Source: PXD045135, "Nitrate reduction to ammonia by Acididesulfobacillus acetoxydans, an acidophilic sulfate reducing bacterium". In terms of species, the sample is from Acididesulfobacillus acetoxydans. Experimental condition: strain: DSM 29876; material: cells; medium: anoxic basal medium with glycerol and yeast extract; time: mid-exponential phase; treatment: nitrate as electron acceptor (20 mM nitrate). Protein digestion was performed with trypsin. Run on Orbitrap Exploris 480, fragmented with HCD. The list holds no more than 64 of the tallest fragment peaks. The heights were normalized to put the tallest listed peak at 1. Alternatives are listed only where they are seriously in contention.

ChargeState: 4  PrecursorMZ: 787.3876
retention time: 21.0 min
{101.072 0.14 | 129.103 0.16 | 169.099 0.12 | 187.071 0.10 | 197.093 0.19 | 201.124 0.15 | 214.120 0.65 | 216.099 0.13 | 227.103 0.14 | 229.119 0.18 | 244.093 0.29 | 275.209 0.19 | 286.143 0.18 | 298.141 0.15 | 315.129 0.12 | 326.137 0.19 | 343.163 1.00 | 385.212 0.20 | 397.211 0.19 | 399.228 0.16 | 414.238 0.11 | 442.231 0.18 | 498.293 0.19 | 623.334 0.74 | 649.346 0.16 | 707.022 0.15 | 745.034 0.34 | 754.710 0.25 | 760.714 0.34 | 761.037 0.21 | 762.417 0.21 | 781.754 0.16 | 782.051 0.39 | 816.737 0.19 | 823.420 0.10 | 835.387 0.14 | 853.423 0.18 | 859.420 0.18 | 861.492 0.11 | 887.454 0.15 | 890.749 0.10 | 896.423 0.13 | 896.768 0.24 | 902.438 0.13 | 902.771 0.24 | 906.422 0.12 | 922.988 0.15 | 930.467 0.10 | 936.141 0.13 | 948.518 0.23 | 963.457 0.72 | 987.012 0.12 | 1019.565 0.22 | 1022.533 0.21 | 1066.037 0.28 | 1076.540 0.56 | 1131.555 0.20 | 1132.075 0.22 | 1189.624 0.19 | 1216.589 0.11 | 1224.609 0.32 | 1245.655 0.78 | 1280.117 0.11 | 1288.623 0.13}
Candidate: VNEVEQGEMSAQAKANSQPEASVLQMDKK
Confidence: secure, 99%
Mods: none
Theoretical neutral mass: 3145.5020 Da
Precursor error: +6.1 ppm
Bonds covered: 19 of 28
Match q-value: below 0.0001
Source protein: Sulfite reductase (NADPH) (DEACI_1836, A0A8S0VWS6)
Explained peaks: y(2) 275.209, y(5) 649.346, y(6) 762.417, y(7) 861.492, y(8) 948.518, y(9) 1019.565, y(11) 1245.655, y(11) 2+ 623.334, y(15) 2+ 823.420, y(16) 2+ 887.454, y(17) 2+ 922.988, y(18) 2+ 987.012, y(19) 2+ 1022.533, y(20) 2+ 1066.037, y(21) 2+ 1131.555, y(21) 3+ 754.710, y(23) 2+ 1224.609, y(23) 3+ 816.737, y(24) 2+ 1288.623, y(24) 3+ 859.420, y(25) 3+ 902.438, b(2) 214.120, b(3) 343.163, b(4) 442.231, y(1)-H2O 129.103, y(24)-NH3 2+ 1280.117, b(2)-NH3 197.093, b(3)-NH3 326.137, b(16)-NH3 2+ 835.387, a(4) 414.238, int. GE 187.071, int. EV-CO 201.124, int. SQ 216.099, int. PE 227.103, int. EV 229.119, int. NE 244.093, int. PEA 298.141, int. EQG 315.129, imm(Q) 101.072, y(25) 3+ 13C 902.771